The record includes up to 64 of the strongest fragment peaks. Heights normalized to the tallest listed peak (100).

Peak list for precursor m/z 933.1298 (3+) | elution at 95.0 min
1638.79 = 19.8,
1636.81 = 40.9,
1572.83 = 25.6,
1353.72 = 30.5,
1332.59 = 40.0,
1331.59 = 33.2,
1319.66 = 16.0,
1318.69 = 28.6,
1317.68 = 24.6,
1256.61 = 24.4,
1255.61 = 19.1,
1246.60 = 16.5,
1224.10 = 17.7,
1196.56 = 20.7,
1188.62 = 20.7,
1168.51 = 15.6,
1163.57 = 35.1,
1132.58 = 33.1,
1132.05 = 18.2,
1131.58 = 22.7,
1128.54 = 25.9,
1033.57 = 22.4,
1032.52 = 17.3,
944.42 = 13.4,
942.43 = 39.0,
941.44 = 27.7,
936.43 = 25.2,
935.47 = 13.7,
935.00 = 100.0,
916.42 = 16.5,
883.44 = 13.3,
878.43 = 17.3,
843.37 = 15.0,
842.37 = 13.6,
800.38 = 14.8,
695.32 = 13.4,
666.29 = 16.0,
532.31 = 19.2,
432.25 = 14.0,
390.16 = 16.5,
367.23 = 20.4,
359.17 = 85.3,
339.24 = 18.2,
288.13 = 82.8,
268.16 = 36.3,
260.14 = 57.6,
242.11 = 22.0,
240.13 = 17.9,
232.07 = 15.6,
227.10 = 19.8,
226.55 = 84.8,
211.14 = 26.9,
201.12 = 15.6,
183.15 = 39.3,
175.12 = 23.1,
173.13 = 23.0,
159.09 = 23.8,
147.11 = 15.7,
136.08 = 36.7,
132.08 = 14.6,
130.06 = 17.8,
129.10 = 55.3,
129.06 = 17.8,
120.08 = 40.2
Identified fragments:
175.12 y1
936.43 y7
1196.56 y9
1636.81 y13
1163.57 y19++
1255.61 y21++
288.13 b2
359.17 b3
1132.58 y9-CH4SO
1572.83 y13-CH4SO
1246.60 y21-H2O++
260.14 a2
339.24 int(KPI)
120.08 F immonium
159.09 W immonium
Sequence: TWAIATEMEKPIMVFINQM(ox)DKER (confidence 0.90)
Modifications: oxidation on M19
Chemical formula: C123H197N31O37S3
Error: +1.0 ppm
Share of listed intensity explained: 31%
Bonds covered: 7 of 22
Organism: Fervidobacterium pennivorans
Residues whose order the peaks leave open: T1-W2, A5-K10, P11-V14, F15-I16, N17-E22

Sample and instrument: Source species: Fervidobacterium pennivorans DSM 9078. The sample: strain: DSM 9078; genome: CP003260. Proteins were subjected to digestion with trypsin. Spectrometer: Orbitrap Exploris 480.